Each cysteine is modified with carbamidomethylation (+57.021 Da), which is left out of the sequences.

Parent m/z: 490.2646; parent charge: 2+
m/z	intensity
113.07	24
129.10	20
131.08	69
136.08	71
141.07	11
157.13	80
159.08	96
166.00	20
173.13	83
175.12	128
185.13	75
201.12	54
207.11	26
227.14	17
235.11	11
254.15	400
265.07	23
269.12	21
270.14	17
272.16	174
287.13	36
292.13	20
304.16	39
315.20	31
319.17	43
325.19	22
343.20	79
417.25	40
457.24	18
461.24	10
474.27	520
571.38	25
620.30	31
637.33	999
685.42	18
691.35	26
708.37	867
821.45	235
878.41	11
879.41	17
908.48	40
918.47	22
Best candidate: ASLAYGIER
ID confidence: 99%
Mods: none
Calculated monoisotopic mass: 978.5134 Da
Matched intensity: 94%
Cleavages seen: 7 of 8
Protein: PR domain zinc finger protein 1 (PRDM1, O75626)
Location: 312-320
Taxon: Homo sapiens
Measured neutral mass: 978.515 Da
Residues the ladder does not order: G6-I7
Fragment assignments: 637.33 (y5); 708.37 (y6); 474.27 (y4); 254.15 (b3-H2O); 821.45 (y7); 272.16 (b3); 175.12 (y1); 159.08 (b2); 173.13 (int(SL-CO)); 157.13 (int(LA-CO)); 343.20 (b4); 185.13 (int(LA)); 136.08 (imm. Y); 131.08 (a2); 201.12 (int(SL)); 319.17 (y5²⁺); 908.48 (y8); 304.16 (y2); 287.13 (y2-NH3); 620.30 (y5-NH3); 315.20 (a4); 207.11 (int(AY-CO)); 691.35 (y6-NH3); 325.19 (b4-H2O); 292.13 (int(AYG)); 457.24 (y4-NH3); 141.07 (b2-H2O); 235.11 (int(AY))

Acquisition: Species of origin: Homo sapiens. Digestion enzyme: trypsin. Spectra were acquired by HCD fragmentation.